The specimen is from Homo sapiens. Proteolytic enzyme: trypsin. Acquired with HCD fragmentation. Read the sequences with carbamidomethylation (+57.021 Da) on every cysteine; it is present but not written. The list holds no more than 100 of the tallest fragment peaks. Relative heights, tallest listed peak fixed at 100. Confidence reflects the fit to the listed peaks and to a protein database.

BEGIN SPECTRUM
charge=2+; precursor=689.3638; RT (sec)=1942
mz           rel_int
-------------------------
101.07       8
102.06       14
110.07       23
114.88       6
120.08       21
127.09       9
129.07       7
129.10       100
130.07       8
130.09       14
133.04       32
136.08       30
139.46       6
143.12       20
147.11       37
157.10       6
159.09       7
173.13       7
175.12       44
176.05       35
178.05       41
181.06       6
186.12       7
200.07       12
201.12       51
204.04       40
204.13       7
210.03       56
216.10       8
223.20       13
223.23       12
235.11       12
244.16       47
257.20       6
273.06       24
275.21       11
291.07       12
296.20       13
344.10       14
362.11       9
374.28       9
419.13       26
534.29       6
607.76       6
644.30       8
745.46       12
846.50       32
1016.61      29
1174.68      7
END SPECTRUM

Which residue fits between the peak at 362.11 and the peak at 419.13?
The peaks are 57.02 apart, matching glycine (G) with residue mass 57.02.

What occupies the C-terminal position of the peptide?
Lysine, symbol K.

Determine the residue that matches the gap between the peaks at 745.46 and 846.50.
A gap of 101.04 fits threonine (T), residue mass 101.05.

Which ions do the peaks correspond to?
147.11 (y1 +K), 275.21 (y2 +K), 374.28 (y3 +V), 745.46 (y7), 846.50 (y8 +T), 1016.61 (y10 +GI), 1174.68 (y12 +SA), 204.04 (b1 +(carb)-C), 291.07 (b2 +S), 362.11 (b3 +A), 419.13 (b4 +G), 129.10 (y1-H2O), 130.09 (y1-NH3), 257.20 (y2-H2O), 273.06 (b2-H2O), 344.10 (b3-H2O), 176.05 (a1), 216.10 (int SAG), 133.04 (imm(C(cam)))

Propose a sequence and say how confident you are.
(carb)-CSAGITGTNVVKK
Confidence: firm, 99%
Lower-ranked matches: -

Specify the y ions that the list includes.
y1, y2, y3, y7, y8, y10 and y12.

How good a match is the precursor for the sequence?
We calculate m/z 689.3614, so the error is +3.5 ppm.